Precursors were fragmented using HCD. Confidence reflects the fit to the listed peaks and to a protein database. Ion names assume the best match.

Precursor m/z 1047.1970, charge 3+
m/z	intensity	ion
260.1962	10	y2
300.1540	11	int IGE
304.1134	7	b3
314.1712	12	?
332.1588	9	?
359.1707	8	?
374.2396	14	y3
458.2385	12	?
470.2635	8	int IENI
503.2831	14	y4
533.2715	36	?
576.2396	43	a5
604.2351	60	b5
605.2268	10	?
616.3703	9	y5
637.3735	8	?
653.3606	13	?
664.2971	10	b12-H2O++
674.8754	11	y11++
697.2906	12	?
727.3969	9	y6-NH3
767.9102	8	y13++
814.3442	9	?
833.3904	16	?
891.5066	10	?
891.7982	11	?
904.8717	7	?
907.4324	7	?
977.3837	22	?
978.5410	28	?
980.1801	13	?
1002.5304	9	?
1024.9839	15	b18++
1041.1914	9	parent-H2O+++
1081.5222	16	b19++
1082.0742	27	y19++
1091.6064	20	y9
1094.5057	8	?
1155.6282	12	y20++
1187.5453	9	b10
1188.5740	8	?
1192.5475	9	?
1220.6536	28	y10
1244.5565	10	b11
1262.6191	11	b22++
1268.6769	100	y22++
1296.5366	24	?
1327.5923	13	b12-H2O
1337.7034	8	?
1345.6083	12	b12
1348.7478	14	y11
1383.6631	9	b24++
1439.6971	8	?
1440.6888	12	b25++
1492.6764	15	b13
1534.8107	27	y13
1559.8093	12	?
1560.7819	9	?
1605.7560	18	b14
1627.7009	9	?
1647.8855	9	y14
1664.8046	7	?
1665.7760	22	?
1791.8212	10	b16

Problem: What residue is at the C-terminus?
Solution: The residue is lysine (K).

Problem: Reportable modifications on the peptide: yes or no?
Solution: No, none to report.

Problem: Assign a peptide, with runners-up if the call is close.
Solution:
* SDTYHPEFPLGTFIGEKEISFQIENIK	0.99